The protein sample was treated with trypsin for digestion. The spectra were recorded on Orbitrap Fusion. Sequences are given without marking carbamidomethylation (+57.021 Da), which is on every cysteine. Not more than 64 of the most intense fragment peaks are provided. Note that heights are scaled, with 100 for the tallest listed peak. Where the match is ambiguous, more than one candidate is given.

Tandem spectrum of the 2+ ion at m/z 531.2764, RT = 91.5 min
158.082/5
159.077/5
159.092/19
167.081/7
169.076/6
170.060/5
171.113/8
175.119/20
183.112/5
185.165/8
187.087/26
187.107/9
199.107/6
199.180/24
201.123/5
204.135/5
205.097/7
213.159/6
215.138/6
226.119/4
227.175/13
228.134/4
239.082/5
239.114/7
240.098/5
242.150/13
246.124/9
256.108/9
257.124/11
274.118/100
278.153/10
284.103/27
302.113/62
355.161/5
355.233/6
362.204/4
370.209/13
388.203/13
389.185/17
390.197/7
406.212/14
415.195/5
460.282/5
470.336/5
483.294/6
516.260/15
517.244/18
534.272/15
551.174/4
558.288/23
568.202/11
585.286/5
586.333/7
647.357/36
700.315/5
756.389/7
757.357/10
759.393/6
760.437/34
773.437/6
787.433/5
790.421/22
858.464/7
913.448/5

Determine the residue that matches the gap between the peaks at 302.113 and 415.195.
The distance between the peaks is 113.082, which fits the residue mass of leucine or isoleucine (L/I), 113.084.

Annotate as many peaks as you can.
imm(W)	159.092
int II-CO	199.180
int II	227.175
int IQ	242.150
int QQ	257.124
a2	274.118
y2	278.153
b2-H2O	284.103
b2	302.113
int IIQ	355.233
int IQQ	370.209
y3-H2O	388.203
y3-NH3	389.185
y3	406.212
b3	415.195
int IIQQ	483.294
y4-H2O	516.260
y4-NH3	517.244
y4	534.272
y5	647.357
y6	760.437

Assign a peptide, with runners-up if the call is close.
DWIIQQMK, probability 0.99

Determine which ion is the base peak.
m/z: 274.118 | Ion: a2 | Description: the first 2 residues (DW), charge 1+, minus CO

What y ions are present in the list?
y2, y3, y4, y5 and y6.

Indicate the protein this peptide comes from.
NADH-quinone oxidoreductase subunit F (nuoF, Q5LPS2, Ruegeria pomeroyi), residues 41 to 48.

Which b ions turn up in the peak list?
b2 and b3.